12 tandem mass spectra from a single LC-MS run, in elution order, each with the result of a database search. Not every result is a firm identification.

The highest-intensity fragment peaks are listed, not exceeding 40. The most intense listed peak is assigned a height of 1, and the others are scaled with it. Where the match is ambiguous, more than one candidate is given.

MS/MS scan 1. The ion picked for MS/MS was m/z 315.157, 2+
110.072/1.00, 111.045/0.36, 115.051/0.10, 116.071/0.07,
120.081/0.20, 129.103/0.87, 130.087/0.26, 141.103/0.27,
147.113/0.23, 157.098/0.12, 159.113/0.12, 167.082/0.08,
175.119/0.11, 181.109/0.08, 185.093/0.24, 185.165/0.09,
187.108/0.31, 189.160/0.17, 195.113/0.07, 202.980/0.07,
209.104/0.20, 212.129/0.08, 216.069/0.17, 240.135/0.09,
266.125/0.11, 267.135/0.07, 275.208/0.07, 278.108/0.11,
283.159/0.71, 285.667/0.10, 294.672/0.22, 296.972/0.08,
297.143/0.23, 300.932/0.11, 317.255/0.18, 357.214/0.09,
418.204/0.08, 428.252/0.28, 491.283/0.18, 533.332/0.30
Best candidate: no confident match

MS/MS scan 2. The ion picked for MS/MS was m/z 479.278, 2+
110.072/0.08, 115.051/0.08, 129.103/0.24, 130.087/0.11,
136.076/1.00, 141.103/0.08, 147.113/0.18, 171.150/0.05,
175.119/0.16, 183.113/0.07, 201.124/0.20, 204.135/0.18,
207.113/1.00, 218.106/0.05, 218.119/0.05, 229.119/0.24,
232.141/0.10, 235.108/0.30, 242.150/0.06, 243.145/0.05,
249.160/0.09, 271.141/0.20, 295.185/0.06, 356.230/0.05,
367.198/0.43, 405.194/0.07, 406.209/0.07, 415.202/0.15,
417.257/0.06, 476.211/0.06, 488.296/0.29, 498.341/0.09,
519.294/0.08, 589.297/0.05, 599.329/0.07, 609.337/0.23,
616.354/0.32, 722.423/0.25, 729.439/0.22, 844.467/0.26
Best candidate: IDIQAK(+114.04)R
Confidence: secure
Source protein: Coiled-coil domain-containing protein 138 (CCDC138, Q96M89)
Peak identities: 175.119 (y1); 201.124 (a2); 229.119 (b2); 417.257 (y2); 488.296 (y3); 599.329 (y4-NH3); 616.354 (y4); 729.439 (y5); 844.467 (y6)

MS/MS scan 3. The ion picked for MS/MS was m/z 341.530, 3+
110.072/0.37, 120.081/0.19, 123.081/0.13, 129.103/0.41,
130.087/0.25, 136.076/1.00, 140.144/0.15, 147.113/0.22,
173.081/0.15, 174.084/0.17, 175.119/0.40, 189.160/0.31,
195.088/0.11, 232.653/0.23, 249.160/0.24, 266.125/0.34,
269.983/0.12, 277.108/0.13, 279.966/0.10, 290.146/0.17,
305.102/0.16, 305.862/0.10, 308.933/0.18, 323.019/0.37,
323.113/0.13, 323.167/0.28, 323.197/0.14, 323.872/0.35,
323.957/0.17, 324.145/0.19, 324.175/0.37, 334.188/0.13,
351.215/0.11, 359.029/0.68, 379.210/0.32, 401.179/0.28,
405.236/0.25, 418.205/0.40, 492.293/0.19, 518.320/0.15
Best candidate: AGHLILQDR
Confidence: probable
Peak identities: 110.072 (H immonium); 175.119 (y1); 266.125 (b3); 290.146 (y2); 351.215 (a4); 379.210 (b4); 401.179 (y3-NH3); 418.205 (y3); 492.293 (b5)

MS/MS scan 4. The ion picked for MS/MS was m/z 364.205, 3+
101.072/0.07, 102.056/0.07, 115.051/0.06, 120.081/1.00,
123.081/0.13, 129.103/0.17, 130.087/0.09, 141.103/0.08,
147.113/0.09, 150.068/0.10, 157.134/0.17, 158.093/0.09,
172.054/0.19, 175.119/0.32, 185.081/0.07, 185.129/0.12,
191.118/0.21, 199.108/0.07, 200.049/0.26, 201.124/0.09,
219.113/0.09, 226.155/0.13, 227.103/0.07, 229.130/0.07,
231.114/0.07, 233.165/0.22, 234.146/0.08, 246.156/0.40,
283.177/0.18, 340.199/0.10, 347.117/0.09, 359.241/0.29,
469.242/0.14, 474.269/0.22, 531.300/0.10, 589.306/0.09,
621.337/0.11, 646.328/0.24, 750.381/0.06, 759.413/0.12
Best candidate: IAFIDK(+114.04)NR
Confidence: probable
Source protein: Intraflagellar transport protein 80 homolog (IFT80, Q9P2H3)
Peak identities: 120.081 (F immonium); 157.134 (a2); 158.093 (y1-NH3); 175.119 (y1); 185.129 (b2); 531.300 (y3); 646.328 (y4); 759.413 (y5)

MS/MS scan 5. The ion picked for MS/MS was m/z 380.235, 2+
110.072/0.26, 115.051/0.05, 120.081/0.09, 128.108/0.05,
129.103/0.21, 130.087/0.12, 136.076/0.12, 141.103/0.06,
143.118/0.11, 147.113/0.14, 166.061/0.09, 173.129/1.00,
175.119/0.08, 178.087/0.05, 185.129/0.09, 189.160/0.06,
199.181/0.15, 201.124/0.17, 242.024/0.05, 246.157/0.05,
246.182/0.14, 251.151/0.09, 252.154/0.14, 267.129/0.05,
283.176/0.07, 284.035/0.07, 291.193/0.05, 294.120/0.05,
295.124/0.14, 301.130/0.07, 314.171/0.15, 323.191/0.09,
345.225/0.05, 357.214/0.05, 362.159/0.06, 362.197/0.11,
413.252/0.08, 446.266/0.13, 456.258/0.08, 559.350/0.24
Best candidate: VTIAEVK
Confidence: uncertain
Peak identities: 129.103 (y1-H2O); 130.087 (y1-NH3); 147.113 (y1); 173.129 (a2); 185.129 (int IA); 201.124 (b2); 246.182 (y2); 314.171 (int IAE); 357.214 (y3-H2O); 446.266 (y4); 559.350 (y5)

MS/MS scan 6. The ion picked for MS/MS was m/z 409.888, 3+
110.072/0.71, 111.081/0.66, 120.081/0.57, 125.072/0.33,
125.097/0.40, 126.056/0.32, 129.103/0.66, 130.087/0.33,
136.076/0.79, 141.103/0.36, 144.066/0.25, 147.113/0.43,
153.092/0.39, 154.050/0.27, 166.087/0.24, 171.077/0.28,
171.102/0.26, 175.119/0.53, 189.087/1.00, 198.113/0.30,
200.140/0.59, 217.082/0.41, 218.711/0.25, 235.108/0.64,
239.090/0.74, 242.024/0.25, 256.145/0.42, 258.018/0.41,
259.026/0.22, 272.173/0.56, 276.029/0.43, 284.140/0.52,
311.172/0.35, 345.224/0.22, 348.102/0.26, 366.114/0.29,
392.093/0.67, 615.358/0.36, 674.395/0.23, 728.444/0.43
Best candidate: SEPWITK(+114.04)PR
Confidence: probable
Source protein: Squalene monooxygenase (SQLE, Q14534)
Peak identities: 175.119 (y1); 189.087 (a2); 217.082 (b2); 272.173 (y2); 615.358 (y4); 728.444 (y5)

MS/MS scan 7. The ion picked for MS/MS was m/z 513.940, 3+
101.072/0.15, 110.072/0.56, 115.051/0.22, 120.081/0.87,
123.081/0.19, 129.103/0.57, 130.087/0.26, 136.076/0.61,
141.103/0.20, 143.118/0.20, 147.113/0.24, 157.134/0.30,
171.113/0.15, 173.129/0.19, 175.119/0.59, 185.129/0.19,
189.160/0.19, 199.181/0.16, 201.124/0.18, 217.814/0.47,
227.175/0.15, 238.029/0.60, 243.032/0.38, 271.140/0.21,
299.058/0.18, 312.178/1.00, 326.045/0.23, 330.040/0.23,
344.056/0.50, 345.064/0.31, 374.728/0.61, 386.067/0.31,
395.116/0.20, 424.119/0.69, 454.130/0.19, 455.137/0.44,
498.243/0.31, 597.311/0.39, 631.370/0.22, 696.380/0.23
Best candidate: NTC(+57.02)K(+114.04)LLVVADHR
Confidence: favoured
Peak identities: 110.072 (H immonium); 175.119 (y1); 312.178 (y2); 498.243 (y4); 597.311 (y5); 696.380 (y6)

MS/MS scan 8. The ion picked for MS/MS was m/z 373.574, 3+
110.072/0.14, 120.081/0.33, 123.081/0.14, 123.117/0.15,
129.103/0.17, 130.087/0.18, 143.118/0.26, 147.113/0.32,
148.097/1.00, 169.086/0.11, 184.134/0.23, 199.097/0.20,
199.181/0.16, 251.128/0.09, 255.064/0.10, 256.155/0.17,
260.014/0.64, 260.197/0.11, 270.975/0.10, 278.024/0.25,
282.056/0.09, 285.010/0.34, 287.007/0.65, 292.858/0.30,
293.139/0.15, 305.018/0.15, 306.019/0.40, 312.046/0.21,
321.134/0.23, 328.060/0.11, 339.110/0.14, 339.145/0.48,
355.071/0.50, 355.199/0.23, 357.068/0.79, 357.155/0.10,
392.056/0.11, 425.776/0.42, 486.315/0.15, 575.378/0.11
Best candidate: no reliable match

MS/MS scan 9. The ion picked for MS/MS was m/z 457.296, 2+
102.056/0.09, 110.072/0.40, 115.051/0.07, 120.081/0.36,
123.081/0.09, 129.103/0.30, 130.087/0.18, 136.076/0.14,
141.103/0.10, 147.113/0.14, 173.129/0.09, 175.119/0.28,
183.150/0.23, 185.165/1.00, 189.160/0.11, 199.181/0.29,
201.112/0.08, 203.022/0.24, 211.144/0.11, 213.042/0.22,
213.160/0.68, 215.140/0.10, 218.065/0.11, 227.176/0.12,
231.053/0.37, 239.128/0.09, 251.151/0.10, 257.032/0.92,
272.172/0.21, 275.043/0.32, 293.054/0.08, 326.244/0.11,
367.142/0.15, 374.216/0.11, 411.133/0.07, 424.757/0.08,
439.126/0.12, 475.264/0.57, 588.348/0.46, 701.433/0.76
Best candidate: LVIITAGAR
Confidence: probable
Peak identities: 175.119 (y1); 185.165 (a2); 213.160 (b2); 326.244 (b3); 374.216 (y4); 475.264 (y5); 588.348 (y6); 701.433 (y7)

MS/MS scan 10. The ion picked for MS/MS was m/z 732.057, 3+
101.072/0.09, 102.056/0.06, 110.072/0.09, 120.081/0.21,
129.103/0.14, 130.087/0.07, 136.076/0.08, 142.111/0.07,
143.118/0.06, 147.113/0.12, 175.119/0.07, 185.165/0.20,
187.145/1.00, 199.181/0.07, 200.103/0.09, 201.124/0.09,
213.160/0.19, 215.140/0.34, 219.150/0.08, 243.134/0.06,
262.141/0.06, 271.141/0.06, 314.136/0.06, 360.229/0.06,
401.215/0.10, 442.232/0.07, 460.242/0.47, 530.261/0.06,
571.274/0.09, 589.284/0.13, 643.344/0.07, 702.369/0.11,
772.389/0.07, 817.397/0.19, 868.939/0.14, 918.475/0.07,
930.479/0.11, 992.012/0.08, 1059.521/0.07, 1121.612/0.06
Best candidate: no peptide assigned

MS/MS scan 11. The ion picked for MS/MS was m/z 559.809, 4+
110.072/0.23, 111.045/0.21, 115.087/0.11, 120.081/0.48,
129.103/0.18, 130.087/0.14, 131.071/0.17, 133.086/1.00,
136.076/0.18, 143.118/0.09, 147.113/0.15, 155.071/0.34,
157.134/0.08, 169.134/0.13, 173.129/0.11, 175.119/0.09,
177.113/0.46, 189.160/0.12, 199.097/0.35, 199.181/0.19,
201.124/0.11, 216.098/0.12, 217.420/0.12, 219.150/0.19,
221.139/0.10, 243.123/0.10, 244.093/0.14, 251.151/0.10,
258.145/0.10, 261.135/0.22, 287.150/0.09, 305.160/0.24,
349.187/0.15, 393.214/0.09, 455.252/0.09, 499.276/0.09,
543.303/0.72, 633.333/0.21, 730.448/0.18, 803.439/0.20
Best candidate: NEYSIPK(+114.04)HINPVAASLIQK
Confidence: uncertain
Peak identities: 110.072 (H immonium); 129.103 (y1-H2O); 130.087 (y1-NH3); 136.076 (Y immonium); 147.113 (y1); 216.098 (a2); 244.093 (b2); 258.145 (y2-NH3); 730.448 (y7)

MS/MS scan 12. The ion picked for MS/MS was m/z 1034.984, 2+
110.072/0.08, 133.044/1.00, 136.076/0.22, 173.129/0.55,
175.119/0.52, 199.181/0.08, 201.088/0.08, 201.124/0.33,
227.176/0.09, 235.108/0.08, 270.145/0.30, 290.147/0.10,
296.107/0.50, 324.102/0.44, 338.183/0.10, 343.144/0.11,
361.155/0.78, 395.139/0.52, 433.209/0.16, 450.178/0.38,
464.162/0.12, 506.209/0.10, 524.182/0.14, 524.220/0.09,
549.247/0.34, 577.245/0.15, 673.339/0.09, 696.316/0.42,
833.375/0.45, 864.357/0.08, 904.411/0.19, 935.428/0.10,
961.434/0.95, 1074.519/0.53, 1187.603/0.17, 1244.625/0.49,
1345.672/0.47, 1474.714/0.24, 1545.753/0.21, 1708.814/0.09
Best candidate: not identified

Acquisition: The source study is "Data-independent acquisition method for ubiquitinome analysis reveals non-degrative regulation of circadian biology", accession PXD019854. This one is from Homo sapiens. Sample conditions: strain: U2OS; material: cells; treatment: MG132 (proteasome inhibitor); dose: 10 µM; time: 4 h; medium: DMEM with 10% fetal bovine serum; extract: diGly (K-ε-GG) antibody enrichment; fraction: pool P1. The digest was prepared with trypsin. MS2 spectra: HCD, acquired on Q Exactive.